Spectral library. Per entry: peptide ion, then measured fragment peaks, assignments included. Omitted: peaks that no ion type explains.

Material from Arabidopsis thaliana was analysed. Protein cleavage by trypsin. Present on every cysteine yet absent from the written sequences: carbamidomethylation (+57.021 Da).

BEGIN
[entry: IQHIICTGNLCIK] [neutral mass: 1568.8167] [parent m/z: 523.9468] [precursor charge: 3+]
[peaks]
379.209, 999 b3
492.293, 634 b4
420.231, 569 y3
805.426, 441 y7
965.456, 270 y8
533.311, 263 y4
647.355, 250 y5
147.113, 231 y1
605.375, 217 b5
362.180, 192 b3-17
260.198, 173 y2
246.127, 157 int(IC-28)
251.151, 146 int(HI)
223.155, 140 int(HI-28)
274.123, 114 int(IC)
364.233, 112 int(HII)
285.158, 98 int(GNL)
END
Assignment confidence: confident